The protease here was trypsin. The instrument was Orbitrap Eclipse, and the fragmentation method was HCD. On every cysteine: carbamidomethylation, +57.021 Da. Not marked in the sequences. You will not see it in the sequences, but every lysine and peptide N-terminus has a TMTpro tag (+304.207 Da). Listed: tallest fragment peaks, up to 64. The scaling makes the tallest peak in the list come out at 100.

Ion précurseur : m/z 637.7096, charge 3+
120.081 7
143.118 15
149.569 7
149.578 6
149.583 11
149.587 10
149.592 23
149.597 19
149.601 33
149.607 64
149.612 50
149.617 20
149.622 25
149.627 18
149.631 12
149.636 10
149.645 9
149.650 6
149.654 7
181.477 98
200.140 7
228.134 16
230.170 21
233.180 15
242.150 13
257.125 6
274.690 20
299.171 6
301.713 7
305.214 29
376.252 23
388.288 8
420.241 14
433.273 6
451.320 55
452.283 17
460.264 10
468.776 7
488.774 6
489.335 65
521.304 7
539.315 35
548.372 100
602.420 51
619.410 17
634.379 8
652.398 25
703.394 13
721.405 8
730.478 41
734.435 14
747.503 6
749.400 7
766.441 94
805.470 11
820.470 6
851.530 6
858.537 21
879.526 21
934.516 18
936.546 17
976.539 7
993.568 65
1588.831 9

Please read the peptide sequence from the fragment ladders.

The precursor has m/z 637.7096 and charge 3+, which gives a neutral mass of 1910.107 Da.

Series: y; read from: C-terminus; start: water plus a proton (19.018):
y1 451.320: +432.302 = K(+304.21)
y2 548.372: +97.052 = P
y3 619.410: +71.038 = A
y4 734.435: +115.025 = D
y5 805.470: +71.035 = A
How far from the last y ion to MH+? 1105.64 = an open gap

b ladder from the N-terminus, baseline proton = 1.007:
b1 452.283: +451.276 = F with the terminal +304.21
b2 539.315: +87.032 = S
b3 652.398: +113.083 = L/I
b4 766.441: +114.043 = N
b5 879.526: +113.085 = L/I
b6 936.546: +57.020 = G
b7 993.568: +57.022 = G

Across the two ladders, b 993.568 to the complement of y 805.470: 113.08 = L/I

The matching peptide is FSLNLGGIADAPK; 1910.112 Da is its calculated mass. The mass differences alone cannot distinguish L from I.

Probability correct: 0.99
Peak assignments:
  451.320 y1
  548.372 y2
  274.690 y2 2+
  619.410 y3
  734.435 y4
  805.470 y5
  452.283 b1
  539.315 b2
  652.398 b3
  766.441 b4
  879.526 b5
  936.546 b6
  993.568 b7
  521.304 b2-H2O
  976.539 b7-NH3
  851.530 a5
  228.134 int(LGG)
  242.150 int(GIA)
  299.171 int(GGIA)
  120.081 F immonium
  305.214 intact tag